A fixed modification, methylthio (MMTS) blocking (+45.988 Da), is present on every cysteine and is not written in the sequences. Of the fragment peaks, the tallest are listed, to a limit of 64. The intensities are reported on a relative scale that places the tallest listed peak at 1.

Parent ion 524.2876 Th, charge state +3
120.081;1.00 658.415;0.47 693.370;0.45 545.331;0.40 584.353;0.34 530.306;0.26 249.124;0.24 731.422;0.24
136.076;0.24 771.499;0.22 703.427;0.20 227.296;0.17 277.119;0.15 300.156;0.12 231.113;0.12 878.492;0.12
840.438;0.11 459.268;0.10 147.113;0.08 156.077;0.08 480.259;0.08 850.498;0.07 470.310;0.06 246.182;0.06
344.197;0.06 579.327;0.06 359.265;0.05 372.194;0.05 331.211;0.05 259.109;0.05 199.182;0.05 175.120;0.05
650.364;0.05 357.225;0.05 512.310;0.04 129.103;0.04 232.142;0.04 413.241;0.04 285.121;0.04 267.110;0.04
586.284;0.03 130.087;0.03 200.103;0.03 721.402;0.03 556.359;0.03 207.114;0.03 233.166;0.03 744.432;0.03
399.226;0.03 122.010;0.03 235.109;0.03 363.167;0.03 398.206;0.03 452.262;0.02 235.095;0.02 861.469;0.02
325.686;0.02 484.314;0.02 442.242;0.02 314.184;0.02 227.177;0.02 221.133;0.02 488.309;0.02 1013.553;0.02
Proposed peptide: RSLLNFFYAQVGR
P(correct): 99%
Runners-up: none
Mods: none; Elemental formula: C73H111N21O18; Bonds covered: 10 of 12; From protein: Phragmoplastin DRP1C (DRP1C, Q8LF21); Residues: 559-571; Organism: Arabidopsis thaliana; Precursor neutral mass: 1569.841 Da
Peak assignments: 120.081 Imm-F; 693.370 y6+; 584.353 b5+; 530.306 y5+; 731.422 b6+; 136.076 Imm-Y; 703.427 a6+; 878.492 b7+; 840.438 y7+; 459.268 y4+; 850.498 a7+; 470.310 b4+; 331.211 y3+; 199.182 int. LL-CO; 175.120 y1+; 357.225 b3+; 232.142 y2+; 200.103 int. AQ; 556.359 a5+; 207.114 int. YA-CO; 235.109 int. YA; 363.167 int. YAQ; 861.469 b7-NH3+; 442.242 y4-NH3+; 314.184 y3-NH3+; 227.177 int. LL

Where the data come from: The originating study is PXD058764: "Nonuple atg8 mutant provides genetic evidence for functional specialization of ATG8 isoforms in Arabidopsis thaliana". The sample was obtained from Arabidopsis thaliana. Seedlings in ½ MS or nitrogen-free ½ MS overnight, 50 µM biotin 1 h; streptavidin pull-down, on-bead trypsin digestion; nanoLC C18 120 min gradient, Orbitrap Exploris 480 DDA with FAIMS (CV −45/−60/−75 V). Experimental condition: strain: Col-0; material: seedlings, 7-day-old; extract: streptavidin pull-down of biotinylated proteins, on-bead trypsin digest. For digestion, trypsin was used. Run on Orbitrap Exploris 480, fragmented with HCD.